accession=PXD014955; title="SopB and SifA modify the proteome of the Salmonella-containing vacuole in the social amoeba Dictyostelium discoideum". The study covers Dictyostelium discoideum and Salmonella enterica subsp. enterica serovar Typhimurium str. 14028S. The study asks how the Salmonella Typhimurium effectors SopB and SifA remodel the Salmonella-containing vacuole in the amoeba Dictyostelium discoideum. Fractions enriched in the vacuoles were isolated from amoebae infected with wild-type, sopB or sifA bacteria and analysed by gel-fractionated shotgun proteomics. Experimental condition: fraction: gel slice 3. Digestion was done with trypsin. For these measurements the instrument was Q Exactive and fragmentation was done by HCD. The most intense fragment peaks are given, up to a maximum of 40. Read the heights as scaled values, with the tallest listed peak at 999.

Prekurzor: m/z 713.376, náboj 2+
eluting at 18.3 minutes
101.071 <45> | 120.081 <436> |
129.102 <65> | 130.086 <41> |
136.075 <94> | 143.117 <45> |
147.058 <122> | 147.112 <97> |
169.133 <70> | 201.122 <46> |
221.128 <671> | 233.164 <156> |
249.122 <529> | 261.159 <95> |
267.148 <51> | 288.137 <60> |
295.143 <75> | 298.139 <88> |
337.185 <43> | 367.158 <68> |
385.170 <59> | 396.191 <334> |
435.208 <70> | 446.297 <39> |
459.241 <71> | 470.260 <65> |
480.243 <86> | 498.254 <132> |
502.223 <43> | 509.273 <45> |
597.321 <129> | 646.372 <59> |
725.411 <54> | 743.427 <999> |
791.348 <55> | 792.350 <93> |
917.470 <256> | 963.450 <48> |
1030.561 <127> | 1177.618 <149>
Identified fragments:
120.08	imm F
129.10	y1-H2O
130.09	y1-NH3
147.11	y1
201.12	internal SL
221.13	a2
233.16	internal FL-CO
249.12	b2
261.16	internal FL
267.15	internal FF-CO
295.14	internal FF
396.19	b3
446.30	y4
459.24	y8²⁺
509.27	b4
917.47	y8
1030.56	y9
1177.62	y10
Proposed sequence: TFFLMPGE(+57.02)SLVK
Posterior probability: 0.30
Other contenders: TFFLM(+57.02)PGESLVK (confidence 0.05)
The site of the modification is ambiguous.
Neutral mass: 1424.737 Da